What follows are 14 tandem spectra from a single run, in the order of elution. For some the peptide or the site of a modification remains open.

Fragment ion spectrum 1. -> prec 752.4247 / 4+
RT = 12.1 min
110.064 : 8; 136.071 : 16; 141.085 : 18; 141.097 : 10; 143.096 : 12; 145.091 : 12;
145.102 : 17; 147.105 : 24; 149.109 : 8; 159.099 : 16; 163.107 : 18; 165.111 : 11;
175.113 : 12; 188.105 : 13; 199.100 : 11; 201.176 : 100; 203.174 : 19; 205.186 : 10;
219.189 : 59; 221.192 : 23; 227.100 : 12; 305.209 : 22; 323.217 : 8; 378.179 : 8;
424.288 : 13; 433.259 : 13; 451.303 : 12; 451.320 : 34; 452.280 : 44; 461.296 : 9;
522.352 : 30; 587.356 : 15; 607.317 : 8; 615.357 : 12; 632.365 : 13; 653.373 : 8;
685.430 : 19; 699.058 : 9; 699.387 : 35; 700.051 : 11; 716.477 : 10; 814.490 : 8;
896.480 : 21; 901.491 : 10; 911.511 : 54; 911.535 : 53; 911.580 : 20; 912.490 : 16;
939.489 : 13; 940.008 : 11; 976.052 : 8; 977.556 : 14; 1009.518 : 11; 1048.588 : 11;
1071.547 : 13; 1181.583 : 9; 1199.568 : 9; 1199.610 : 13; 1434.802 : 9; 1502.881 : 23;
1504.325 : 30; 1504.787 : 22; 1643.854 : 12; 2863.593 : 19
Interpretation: [+304.2054]-FYK[+304.2054]EEEK[+304.2054]NDPEYAK[+304.2054] (0.90)
Precursor mass error: +9.2 ppm
Fragment annotation: 911.511 (y5), 452.280 (b1), 699.387 (b9 3+), 451.320 (y1), 522.352 (y2), 685.430 (y3), 587.356 (a2), 424.288 (a1), 1048.588 (b9 2+), 1009.518 (y6-NH3), 653.373 (b5 2+)

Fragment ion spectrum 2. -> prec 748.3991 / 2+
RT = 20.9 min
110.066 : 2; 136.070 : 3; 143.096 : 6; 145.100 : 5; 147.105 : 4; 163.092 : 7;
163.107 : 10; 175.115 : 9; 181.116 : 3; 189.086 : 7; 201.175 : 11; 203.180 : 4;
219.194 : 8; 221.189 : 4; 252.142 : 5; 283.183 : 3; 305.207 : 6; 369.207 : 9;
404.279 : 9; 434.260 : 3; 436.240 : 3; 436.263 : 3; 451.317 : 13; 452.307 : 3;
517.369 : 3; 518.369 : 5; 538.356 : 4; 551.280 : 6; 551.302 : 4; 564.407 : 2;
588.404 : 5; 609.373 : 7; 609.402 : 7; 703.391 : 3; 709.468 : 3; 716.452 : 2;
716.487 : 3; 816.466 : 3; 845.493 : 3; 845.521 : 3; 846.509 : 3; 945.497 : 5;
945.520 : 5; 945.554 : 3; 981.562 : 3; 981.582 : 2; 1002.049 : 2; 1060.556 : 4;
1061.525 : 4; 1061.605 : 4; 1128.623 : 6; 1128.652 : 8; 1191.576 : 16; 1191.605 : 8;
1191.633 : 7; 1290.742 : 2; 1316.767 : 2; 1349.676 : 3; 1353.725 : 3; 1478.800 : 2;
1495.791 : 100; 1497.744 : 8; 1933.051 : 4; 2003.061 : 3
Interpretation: [+304.2054]-MDEINTAIER (0.60)
Fragment annotation: 551.280 (b2), 945.497 (y8), 1061.525 (b7-H2O), 816.466 (y7)

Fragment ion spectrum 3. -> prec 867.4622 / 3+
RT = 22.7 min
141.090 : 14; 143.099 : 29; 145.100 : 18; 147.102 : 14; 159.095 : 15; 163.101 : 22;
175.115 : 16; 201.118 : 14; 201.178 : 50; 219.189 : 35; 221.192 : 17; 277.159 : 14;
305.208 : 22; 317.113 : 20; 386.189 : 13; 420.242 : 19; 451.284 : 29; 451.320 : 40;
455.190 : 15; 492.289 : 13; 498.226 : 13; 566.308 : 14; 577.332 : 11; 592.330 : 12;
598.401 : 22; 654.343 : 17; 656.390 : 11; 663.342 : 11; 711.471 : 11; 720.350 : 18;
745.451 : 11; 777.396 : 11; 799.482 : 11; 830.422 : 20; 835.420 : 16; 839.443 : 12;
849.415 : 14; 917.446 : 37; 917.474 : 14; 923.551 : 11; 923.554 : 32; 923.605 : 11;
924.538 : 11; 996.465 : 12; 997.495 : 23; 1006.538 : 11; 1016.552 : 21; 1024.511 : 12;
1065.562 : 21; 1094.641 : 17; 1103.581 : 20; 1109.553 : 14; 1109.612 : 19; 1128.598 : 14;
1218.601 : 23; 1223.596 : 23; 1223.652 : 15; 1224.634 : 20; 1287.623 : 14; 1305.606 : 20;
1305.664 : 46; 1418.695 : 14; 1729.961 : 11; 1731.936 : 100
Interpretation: [+304.2054]-SAESTSEINPADGNPDIFK[+304.2054] (0.90)
Precursor mass error: +16.2 ppm
Fragment annotation: 451.320 (y1), 1223.596 (b9), 849.415 (b6-H2O), 1109.553 (b8), 592.330 (b3), 996.465 (b7), 923.551 (y5), 711.471 (y3)

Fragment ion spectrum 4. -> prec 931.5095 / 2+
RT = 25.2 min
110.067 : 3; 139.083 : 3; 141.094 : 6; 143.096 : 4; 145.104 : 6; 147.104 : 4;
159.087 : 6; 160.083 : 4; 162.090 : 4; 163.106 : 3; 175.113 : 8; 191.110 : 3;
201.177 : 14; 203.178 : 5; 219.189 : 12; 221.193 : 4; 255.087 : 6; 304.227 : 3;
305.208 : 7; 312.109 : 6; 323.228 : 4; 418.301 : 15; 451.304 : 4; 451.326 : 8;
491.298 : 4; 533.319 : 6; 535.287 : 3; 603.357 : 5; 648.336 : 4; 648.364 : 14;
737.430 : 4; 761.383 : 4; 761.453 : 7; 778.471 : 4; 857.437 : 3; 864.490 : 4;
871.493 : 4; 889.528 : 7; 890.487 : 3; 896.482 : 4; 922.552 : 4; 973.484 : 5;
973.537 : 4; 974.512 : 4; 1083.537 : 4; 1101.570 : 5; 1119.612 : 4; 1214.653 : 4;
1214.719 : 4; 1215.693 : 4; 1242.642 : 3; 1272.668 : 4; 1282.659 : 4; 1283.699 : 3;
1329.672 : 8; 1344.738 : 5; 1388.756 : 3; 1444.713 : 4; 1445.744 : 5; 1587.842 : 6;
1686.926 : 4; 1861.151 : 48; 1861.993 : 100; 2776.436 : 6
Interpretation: [+304.2054]-LDDLQPASDEVISR (0.90)
Precursor mass error: +16.6 ppm
Fragment annotation: 1861.993 (prec), 418.301 (b1), 648.364 (b3), 1329.672 (y12), 761.453 (b4), 533.319 (b2), 603.357 (y5), 1101.570 (y10), 973.484 (y9), 871.493 (b5-H2O), 1214.653 (y11), 1444.713 (y13), 1083.537 (y10-H2O), 1242.642 (b9-NH3)

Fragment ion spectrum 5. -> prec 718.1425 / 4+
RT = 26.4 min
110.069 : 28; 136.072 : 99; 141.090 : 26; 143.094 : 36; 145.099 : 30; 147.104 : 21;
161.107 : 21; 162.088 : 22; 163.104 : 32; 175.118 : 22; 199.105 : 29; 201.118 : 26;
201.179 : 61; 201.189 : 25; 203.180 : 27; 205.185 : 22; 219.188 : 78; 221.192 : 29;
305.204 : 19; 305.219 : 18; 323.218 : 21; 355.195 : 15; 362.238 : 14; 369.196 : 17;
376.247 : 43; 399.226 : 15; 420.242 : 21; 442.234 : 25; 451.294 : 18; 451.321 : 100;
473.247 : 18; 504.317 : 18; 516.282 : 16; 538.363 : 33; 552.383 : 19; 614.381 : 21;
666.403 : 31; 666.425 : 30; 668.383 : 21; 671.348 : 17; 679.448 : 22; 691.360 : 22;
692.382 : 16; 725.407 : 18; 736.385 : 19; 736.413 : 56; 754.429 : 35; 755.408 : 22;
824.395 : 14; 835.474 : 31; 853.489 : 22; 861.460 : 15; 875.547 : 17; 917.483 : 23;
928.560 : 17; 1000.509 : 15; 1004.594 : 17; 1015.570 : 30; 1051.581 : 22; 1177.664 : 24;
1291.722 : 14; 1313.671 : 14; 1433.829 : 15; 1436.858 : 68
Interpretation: [+304.2054]-AQYSVPTISPSAVSYGYQGASK[+304.2054] (0.90)
Precursor mass error: +10.1 ppm
Fragment annotation: 451.321 (y1), 376.247 (b1), 538.363 (y2), 835.474 (b5-H2O), 666.403 (y4), 853.489 (b5), 1051.581 (b7), 736.385 (b4-H2O), 305.204 (y3 2+), 504.317 (b2), 1000.509 (y17-NH3 2+)

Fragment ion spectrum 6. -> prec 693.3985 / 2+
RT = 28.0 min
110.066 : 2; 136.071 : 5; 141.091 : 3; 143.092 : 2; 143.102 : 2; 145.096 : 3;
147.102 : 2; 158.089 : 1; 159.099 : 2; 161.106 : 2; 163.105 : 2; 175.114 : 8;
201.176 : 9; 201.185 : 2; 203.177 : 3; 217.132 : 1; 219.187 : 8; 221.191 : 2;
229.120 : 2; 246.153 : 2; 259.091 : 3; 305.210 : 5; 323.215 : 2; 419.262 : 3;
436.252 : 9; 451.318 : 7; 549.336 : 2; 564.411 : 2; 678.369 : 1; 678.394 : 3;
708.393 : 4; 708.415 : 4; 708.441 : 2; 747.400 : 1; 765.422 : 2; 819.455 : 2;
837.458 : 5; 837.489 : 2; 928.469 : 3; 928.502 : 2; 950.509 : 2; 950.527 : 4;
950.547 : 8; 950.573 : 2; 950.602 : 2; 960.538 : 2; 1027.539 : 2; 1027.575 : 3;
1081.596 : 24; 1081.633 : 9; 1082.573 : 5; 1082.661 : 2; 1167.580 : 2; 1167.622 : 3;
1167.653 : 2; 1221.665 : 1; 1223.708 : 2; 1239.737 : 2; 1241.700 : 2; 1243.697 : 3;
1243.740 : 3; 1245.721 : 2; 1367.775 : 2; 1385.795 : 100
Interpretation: [+304.2054]-MLESYVIAR (0.90)
Precursor mass error: +9.6 ppm
Fragment annotation: 436.252 (b1), 837.458 (y7), 305.210 (cleaved tag), 950.527 (y8), 708.415 (y6), 928.469 (b5), 765.422 (b4), 246.153 (y2), 549.336 (b2), 1027.539 (b6), 678.369 (b3), 747.400 (b4-H2O)

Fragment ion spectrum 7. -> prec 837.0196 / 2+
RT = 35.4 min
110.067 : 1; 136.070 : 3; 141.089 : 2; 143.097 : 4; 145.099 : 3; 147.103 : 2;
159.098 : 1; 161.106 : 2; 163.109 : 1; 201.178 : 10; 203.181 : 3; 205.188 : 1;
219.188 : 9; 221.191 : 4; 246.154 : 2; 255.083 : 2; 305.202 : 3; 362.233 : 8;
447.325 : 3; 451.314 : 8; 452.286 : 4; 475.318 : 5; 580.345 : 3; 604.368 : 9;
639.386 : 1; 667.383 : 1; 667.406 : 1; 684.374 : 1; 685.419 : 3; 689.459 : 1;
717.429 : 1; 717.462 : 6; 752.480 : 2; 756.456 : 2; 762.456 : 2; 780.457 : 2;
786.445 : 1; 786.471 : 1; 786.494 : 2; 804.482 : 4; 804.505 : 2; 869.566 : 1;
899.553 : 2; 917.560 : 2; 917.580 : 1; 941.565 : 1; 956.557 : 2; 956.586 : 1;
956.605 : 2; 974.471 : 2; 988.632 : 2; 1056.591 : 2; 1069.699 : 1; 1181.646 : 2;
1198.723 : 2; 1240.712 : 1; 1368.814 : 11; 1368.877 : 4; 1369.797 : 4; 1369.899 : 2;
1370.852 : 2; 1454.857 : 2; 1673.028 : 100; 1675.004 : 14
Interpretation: [+304.2054]-GIELSLASFK[+304.2054] (0.99)
Precursor mass error: +13.5 ppm
Fragment annotation: 604.368 (b3), 451.314 (y1), 362.233 (b1), 475.318 (b2), 804.482 (b5), 685.419 (y3), 447.325 (a2), 756.456 (y4), 917.560 (b6), 899.553 (b6-H2O), 786.471 (b5-H2O), 956.586 (y6), 667.406 (y3-H2O)

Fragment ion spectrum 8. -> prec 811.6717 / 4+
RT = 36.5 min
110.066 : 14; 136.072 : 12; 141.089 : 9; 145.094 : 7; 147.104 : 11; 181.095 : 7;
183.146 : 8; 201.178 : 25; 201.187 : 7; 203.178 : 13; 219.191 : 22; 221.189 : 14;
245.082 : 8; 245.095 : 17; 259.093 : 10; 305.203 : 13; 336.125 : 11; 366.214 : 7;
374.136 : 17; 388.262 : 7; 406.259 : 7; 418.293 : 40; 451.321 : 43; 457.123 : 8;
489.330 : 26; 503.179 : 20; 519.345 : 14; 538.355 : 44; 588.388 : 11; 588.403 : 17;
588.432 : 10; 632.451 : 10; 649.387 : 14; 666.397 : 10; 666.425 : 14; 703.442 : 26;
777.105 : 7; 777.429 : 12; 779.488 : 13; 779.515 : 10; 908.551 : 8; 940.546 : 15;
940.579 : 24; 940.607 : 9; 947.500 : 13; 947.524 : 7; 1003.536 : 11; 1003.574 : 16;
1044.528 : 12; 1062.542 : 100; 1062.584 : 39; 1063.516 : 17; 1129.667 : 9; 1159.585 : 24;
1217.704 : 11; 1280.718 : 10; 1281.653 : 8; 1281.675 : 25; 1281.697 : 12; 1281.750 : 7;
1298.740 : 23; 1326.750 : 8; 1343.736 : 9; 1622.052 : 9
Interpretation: [+304.2054]-LAVDEDDPLAGNYGDIPM[+15.9949]EELQSK[+304.2054] (0.99)
Precursor mass error: +14.3 ppm
Fragment annotation: 1062.542 (b7), 538.355 (y2), 451.321 (y1), 418.293 (b1), 489.330 (b2), 703.442 (b4), 1281.675 (y8), 1159.585 (b8), 588.403 (b3), 245.095 (internal PM[+15.9949]), 649.387 (y3-NH3), 779.488 (y4), 947.500 (b6), 1044.528 (b7-H2O), 666.397 (y3), 259.093 (internal EE), 908.551 (y5)

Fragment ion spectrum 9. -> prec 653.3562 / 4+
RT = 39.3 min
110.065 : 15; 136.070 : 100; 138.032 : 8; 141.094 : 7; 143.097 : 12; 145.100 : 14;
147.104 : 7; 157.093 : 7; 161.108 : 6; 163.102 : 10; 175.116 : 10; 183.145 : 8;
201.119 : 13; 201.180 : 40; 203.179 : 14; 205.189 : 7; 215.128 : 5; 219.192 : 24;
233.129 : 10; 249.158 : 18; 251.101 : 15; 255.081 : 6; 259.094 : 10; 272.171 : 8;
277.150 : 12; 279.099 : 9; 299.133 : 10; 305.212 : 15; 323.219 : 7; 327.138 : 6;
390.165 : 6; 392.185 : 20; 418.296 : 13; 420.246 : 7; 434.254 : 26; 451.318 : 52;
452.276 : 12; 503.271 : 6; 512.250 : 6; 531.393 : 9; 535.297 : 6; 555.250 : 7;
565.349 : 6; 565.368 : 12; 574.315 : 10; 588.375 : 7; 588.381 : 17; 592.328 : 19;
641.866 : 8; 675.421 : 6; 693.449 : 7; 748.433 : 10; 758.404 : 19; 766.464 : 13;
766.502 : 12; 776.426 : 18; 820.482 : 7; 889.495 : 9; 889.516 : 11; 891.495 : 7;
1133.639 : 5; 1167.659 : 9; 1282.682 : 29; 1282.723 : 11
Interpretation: [+304.2054]-ETGPSLYYIDYIATMHK[+304.2054] (0.99)
Precursor mass error: +11.3 ppm
Fragment annotation: 451.318 (y1), 1282.682 (y8), 434.254 (b1), 392.185 (internal YID), 592.328 (b3), 758.404 (b5-H2O), 305.212 (cleaved tag), 574.315 (b3-H2O), 1167.659 (y7), 889.495 (b6), 588.375 (y2), 891.495 (y5), 535.297 (b2)

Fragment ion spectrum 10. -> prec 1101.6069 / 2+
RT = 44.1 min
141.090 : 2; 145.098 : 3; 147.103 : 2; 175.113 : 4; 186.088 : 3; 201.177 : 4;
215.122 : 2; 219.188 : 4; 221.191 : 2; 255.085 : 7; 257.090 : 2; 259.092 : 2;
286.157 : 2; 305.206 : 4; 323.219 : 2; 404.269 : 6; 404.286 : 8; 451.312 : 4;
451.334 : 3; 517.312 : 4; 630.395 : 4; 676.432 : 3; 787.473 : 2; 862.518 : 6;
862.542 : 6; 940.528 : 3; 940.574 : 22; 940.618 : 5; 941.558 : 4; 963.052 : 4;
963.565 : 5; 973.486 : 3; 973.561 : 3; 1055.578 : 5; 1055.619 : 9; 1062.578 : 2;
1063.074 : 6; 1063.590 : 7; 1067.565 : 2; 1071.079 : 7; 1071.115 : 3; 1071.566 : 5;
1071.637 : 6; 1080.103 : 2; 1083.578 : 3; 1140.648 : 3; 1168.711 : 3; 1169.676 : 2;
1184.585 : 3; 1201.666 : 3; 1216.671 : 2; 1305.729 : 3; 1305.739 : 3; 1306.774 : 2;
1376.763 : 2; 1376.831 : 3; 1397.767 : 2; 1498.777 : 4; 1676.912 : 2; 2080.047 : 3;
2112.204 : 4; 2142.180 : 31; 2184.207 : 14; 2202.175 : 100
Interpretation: [+304.2054]-VGGWTQEYDGLTFVAVR (0.60)
Fragment annotation: 404.286 (b1), 862.518 (y8), 1498.777 (y13), 787.473 (y7-H2O)

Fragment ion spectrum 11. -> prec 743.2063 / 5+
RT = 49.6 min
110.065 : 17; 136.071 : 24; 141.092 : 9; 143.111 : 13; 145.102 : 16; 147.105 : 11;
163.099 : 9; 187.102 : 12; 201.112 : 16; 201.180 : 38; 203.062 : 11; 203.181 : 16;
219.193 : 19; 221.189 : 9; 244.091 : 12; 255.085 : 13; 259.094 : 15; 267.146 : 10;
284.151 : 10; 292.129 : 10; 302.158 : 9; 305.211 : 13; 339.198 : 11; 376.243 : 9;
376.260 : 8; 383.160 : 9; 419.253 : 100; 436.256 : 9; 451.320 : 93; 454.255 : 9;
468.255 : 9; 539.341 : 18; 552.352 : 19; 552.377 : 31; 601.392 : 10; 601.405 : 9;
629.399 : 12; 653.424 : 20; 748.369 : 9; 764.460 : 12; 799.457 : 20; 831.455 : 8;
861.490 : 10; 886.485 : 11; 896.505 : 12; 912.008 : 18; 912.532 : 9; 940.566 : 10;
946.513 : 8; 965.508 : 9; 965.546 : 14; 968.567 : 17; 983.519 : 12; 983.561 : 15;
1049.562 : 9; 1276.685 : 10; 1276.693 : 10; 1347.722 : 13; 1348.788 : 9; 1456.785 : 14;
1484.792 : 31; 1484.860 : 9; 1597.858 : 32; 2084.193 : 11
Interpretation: [+304.2054]-NPIQEYQVAHIPGALFFDVDGISDQTTK[+304.2054] (0.90)
Precursor mass error: +14.7 ppm
Fragment annotation: 419.253 (b1), 451.320 (y1), 1597.858 (b11), 1484.792 (b10), 653.424 (y3), 912.008 (b14 2+), 1456.785 (a10), 1347.722 (b9), 305.211 (cleaved tag), 764.460 (y4-NH3), 629.399 (b3), 983.519 (y6), 896.505 (y5), 886.485 (b5), 1276.685 (b8), 601.392 (a3), 965.508 (y6-H2O), 1049.562 (b6)

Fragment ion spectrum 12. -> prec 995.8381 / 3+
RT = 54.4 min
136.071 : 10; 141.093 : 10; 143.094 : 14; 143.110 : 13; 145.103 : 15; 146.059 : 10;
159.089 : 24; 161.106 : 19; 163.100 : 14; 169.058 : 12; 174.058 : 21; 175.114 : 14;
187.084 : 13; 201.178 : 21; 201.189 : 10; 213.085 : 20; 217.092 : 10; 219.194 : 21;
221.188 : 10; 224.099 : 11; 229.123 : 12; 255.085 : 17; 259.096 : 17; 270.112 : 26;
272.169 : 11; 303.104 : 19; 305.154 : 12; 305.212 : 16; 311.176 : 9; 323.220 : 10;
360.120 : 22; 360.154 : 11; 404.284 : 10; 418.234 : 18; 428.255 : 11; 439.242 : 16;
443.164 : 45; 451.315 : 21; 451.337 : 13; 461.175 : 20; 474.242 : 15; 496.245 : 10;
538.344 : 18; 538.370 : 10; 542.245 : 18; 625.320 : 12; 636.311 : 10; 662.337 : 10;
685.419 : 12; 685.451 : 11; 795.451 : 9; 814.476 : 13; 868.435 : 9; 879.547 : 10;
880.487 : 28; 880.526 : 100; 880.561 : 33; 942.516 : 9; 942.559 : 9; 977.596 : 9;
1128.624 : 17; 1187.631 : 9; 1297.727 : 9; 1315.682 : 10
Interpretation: [+42.0106]-MEGTVGSSASAAAAPVNQWWQEFSK[+304.2054] (0.90)
Precursor mass error: +21.5 ppm
Fragment annotation: 443.164 (b4-H2O), 159.089 (Imm-W), 360.120 (b3), 174.058 (b1), 451.315 (y1), 461.175 (b4), 303.104 (b2), 538.344 (y2), 305.212 (cleaved tag), 814.476 (y4), 685.419 (y3), 942.516 (y5), 868.435 (y11-NH3 2+)

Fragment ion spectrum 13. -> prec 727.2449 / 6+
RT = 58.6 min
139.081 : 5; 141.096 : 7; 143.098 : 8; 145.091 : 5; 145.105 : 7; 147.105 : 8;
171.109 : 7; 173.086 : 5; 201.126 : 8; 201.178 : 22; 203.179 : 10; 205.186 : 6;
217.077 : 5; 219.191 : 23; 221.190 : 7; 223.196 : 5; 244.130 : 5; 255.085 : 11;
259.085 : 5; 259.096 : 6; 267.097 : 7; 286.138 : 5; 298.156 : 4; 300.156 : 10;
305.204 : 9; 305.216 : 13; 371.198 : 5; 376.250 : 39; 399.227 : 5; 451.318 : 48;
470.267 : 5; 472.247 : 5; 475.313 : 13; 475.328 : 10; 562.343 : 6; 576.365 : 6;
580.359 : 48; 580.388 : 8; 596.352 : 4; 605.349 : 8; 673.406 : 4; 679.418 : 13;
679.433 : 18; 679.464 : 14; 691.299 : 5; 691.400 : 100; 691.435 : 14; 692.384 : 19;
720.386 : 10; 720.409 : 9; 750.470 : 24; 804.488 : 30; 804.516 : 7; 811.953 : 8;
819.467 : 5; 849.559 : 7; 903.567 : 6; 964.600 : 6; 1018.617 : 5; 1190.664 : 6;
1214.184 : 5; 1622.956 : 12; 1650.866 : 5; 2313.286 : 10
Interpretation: [+304.2054]-AVTDIVDGDK[+304.2054]PTSEEFLQNLSAVTAALDVAVEK[+304.2054] (0.90)
Precursor mass error: +13.4 ppm
Fragment annotation: 691.400 (b4), 451.318 (y1), 580.359 (y2), 376.250 (b1), 804.488 (b5), 750.470 (y4), 679.433 (y3), 475.313 (b2), 720.386 (internal DGDK[+304.2054]), 300.156 (internal ALD), 811.953 (b10 2+), 562.343 (y2-H2O), 576.365 (b3), 244.130 (internal TAA), 286.138 (internal PTS), 399.227 (internal ALDV)

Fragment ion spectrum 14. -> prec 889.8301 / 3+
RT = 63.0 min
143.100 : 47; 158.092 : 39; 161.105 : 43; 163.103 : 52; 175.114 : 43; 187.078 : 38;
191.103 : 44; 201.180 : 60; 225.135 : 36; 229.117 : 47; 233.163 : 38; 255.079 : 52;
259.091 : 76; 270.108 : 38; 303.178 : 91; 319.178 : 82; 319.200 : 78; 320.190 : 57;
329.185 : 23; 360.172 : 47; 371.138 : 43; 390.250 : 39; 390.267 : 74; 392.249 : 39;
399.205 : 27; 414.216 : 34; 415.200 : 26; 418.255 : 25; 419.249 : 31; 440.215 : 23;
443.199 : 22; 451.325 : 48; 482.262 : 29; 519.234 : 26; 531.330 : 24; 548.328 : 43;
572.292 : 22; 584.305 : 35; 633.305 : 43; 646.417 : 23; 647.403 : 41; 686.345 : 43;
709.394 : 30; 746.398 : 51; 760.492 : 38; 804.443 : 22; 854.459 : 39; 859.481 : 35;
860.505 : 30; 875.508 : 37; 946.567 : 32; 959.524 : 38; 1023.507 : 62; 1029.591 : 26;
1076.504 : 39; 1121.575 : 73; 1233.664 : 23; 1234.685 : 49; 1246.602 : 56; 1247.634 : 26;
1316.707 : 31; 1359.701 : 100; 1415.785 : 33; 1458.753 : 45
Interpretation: [+304.2054]-SVGVIDATADTVFEVILNTDQR (0.90)
Precursor mass error: +23.0 ppm
Fragment annotation: 303.178 (y2), 548.328 (b3), 633.305 (y5), 647.403 (b4), 158.092 (y1-NH3), 392.249 (b1), 760.492 (b5), 875.508 (b6), 1415.785 (b12-H2O), 946.567 (b7), 1316.707 (b11-H2O), 1029.591 (b8-H2O), 1233.664 (b10)

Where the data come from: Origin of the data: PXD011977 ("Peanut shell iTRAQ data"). Species of origin: Arachis hypogaea. The sample: run type: fraction series; material: shell; extract: high-pH reversed-phase peptide fraction; itraq channels: mixed treatment conditions. The sample was digested using trypsin. The peptides were measured on TripleTOF 5600.